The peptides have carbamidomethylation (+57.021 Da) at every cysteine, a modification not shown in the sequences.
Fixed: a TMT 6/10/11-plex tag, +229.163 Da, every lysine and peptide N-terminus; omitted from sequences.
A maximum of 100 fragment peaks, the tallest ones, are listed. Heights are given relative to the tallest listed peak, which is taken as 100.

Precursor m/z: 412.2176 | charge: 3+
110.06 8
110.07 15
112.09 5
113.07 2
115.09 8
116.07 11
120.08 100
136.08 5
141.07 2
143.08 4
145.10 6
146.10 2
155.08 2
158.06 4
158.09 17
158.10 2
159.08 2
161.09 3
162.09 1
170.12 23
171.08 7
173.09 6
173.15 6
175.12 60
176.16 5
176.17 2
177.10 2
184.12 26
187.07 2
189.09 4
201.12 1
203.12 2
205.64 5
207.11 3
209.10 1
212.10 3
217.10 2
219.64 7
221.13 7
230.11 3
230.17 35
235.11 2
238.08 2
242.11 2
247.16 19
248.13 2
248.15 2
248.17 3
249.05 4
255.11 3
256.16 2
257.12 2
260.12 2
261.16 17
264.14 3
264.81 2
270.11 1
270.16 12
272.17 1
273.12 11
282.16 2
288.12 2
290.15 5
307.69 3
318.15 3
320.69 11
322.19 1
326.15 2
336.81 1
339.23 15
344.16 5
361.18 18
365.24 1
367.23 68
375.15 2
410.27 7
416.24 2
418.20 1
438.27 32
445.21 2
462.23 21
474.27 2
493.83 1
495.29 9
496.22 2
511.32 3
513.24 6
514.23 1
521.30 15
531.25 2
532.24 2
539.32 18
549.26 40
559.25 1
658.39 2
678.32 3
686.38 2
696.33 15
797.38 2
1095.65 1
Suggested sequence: HATFSTADR, almost certain, 99%
Mass error: +0.4 ppm
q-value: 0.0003
Measured neutral mass: 1233.631 Da
Termini: one end was not made by the enzyme
Peaks accounted for:
- immonium H, 110.07
- immonium R-NH3, 112.09
- immonium F, 120.08
- int AT-CO, 145.10
- int AT-H2O, 155.08
- y1-NH3, 158.09
- int AD-CO, 159.08
- int ST-CO, 161.09
- int ST-H2O, 171.08
- int AT, 173.09
- y1, 175.12
- b1(2+), 184.12
- int AD, 187.07
- int ST, 189.09
- int FS-CO, 207.11
- int FS-H2O, 217.10
- b2(2+), 219.64
- cleaved tag, 230.17
- int FS, 235.11
- int STA-H2O, 242.11
- int STA, 260.12
- b3-H2O(2+), 261.16
- int TAD-H2O, 270.11
- b3(2+), 270.16
- y2-NH3, 273.12
- int TAD, 288.12
- y2, 290.15
- a1, 339.23
- y3-NH3, 344.16
- y3, 361.18
- b1, 367.23
- int STAD, 375.15
- a2, 410.27
- b2, 438.27
- y4-NH3, 445.21
- y4, 462.23
- a3, 511.32
- b3-H2O, 521.30
- y5-H2O, 531.25
- y5-NH3, 532.24
- b3, 539.32
- y5, 549.26
- a4, 658.39
- y6-H2O, 678.32
- b4, 686.38
- y6, 696.33
- y7, 797.38

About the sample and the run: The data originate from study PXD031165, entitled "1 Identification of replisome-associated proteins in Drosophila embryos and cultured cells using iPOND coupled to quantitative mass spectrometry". This sample is of Drosophila melanogaster origin. Recorded for this sample: extract: iPOND streptavidin pull-down of EdU-labelled nascent chromatin; multiplexed conditions: EdU pulse and thymidine chase replicates. The peptides result from digestion with trypsin. Fragmented using HCD.